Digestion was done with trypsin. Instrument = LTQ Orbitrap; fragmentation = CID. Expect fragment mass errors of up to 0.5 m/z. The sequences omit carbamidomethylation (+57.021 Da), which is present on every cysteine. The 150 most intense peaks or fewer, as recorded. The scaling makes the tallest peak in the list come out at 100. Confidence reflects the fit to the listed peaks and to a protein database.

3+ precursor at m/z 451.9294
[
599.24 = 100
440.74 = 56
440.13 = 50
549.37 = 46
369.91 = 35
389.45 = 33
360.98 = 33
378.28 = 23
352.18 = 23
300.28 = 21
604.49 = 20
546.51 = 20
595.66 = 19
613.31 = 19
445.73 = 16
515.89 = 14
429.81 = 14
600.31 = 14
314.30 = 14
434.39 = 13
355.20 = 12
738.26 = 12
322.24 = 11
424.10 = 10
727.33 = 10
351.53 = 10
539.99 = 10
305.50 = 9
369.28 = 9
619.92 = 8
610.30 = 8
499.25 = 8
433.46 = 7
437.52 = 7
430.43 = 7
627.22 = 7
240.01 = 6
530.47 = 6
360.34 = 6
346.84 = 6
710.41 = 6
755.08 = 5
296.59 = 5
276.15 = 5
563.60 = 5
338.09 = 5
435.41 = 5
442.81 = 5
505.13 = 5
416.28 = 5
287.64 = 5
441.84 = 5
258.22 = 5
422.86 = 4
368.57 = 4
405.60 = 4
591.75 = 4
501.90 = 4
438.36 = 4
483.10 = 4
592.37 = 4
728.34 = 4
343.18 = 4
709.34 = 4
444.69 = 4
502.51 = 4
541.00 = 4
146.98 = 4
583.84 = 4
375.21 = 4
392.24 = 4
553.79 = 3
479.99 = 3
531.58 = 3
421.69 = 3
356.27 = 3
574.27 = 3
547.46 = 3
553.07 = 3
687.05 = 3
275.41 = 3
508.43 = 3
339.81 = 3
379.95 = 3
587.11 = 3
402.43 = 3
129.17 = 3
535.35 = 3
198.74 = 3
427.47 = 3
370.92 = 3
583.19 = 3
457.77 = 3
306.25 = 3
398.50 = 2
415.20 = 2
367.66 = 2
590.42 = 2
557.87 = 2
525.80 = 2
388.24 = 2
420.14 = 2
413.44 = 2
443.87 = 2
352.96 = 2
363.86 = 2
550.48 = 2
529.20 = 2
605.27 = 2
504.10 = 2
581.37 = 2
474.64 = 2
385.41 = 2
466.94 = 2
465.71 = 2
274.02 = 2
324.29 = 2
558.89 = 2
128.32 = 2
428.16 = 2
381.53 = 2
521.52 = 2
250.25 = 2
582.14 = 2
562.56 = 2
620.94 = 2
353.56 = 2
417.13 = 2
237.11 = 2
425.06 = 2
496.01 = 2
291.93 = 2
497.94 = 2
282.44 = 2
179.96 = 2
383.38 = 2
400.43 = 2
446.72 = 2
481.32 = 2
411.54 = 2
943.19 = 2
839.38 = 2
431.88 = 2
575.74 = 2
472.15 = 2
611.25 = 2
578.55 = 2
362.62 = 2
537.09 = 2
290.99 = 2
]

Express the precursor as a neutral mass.
The expression (m/z − 1.00728) × 3 evaluates to 1352.766 Da.

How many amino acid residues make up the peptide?
Length: 12 residues.

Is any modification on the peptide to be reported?
Nope.

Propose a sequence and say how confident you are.
  KKPGSEQPLLEK (0.99)

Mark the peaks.
146.98 -> y1 | 276.15 -> y2 | 300.28 -> y5++ | 314.30 -> b6++ | 355.20 -> y6-H2O++ | 369.28 -> b7-H2O++ | 378.28 -> b7++ | 389.45 -> y3 | 539.99 -> b10++ | 549.37 -> y10++ | 599.24 -> y5 | 600.31 -> y5 M+1 | 604.49 -> b11++ or y11-H2O++ | 613.31 -> y11++ | 627.22 -> b6 | 727.33 -> y6 | 728.34 -> y6 M+1

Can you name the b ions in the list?
b6, b7 and b10.

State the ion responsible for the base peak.
It is y5 at m/z 599.24: the last 5 residues (PLLEK), charge 1+.

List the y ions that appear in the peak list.
y1, y2, y3, y5, y6, y10 and y11.